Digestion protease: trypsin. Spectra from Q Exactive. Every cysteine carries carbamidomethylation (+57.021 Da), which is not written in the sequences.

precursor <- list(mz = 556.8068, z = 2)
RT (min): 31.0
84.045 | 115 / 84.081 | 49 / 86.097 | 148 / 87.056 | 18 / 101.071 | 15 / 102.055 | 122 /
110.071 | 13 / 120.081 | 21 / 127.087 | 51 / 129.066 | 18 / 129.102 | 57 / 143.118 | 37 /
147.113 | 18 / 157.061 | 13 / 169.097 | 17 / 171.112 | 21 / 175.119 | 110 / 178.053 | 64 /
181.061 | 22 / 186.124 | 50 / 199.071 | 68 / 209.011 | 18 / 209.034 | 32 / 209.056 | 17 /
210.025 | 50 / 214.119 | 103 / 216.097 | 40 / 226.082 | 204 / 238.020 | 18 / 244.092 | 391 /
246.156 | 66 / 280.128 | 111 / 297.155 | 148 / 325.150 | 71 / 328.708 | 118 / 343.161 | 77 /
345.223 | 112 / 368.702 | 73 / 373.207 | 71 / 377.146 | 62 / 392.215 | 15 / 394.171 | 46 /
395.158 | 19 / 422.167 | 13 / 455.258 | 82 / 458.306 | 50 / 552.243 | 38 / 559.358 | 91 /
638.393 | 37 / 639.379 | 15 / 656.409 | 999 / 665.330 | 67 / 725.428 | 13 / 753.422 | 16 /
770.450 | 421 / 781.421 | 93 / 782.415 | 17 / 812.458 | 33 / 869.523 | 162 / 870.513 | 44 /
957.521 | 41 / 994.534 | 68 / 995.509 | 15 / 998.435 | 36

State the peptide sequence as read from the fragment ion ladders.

For the precursor at m/z 556.8068 in charge state 2+, the neutral mass is 1111.599 Da.

Start at 19.018 (water plus a proton) and follow the y series from the C-terminus:
y1 175.119: +156.101 = R
y2 246.156: +71.037 = A
y3 345.223: +99.067 = V
y4 458.306: +113.083 = L/I
y5 559.358: +101.052 = T
y6 656.409: +97.051 = P
y7 770.450: +114.041 = N
y8 869.523: +99.073 = V
From the final y ion to the whole peptide (MH+): 243.08 = a gap that could be D + Q, or E + N, or G + W

With a proton (1.007) as the starting point, the b ladder from the N-terminus reads:
b2 244.092: +243.085 = a gap that could be D + Q, or E + N, or G + W
b3 343.161: +99.069 = V

Together the steps give <243.085>VNPTLVAR, with each open stretch written as its mass. Read L as L or I.

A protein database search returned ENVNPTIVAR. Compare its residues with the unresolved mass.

EN accounts for the 243.085 gap (calc. 243.086).
Calculated mass 1111.599 Da; observed 1111.599 Da.

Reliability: 0.99
Marked peaks: Imm-E-H2O (84.045), Imm-L/I (86.097), Imm-N (87.056), a1 (102.055), int(VA-CO) (143.118), int(VA) (171.112), y1 (175.119), int(NV-CO) (186.124), int(NV) (214.119), a2 (216.097), b2-H2O (226.082), b2 (244.092), y2 (246.156), b3-H2O (325.150), y6^2+ (328.708), b3 (343.161), y3 (345.223), y4 (458.306), y5 (559.358), y6-H2O (638.393), y6-NH3 (639.379), y6 (656.409), y7-NH3 (753.422), y7 (770.450), y8 (869.523)